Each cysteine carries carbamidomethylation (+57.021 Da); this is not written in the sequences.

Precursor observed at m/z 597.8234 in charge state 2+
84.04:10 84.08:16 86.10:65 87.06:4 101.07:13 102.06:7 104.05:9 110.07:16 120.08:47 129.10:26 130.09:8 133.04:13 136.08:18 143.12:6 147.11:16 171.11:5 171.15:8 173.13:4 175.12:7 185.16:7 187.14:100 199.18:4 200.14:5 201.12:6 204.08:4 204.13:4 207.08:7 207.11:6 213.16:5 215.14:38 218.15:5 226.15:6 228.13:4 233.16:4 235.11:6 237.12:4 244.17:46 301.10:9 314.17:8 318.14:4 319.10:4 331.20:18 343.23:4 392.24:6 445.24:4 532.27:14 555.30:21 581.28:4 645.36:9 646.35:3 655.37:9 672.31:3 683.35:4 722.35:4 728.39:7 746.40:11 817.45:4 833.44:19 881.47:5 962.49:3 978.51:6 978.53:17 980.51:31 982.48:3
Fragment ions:
y1 147.11
y3 331.20
y4 445.24
y5 532.27
y6 645.36
y7 746.40
y8 833.44
y9 980.51
b2 215.14
y1-H2O 129.10
y1-NH3 130.09
y3-NH3 314.17
y7-H2O 728.39
y9-H2O 962.49
a2 187.14
int. IS-CO 173.13
int. IS 201.12
int. FS-CO 207.11
int. FS 235.11
imm K-NH3 84.08
imm L/I 86.10
imm N 87.06
imm F 120.08
Candidate: TLFSTISNPSK
Estimated probability: 0.95
Modified residues: none
Formula: C53H87N13O18
Calculated mass: 1193.6292 Da
Share of listed intensity explained: 59%
Source protein: Uncharacterized protein (NEMVEDRAFT_v1g123088, A7SLU2)
Protein positions: 92-102
Taxon: Nematostella vectensis
Observed mass: 1193.632 Da
Order taken from the database: T1-L2, P9-S10

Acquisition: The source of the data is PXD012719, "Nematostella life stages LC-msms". Sample species: Nematostella vectensis. The digestion used trypsin. Measurements were performed with Q Exactive as the instrument. These are deconvoluted peaks, so an ion of higher charge, the precursor included, can appear at its 1+ m/z.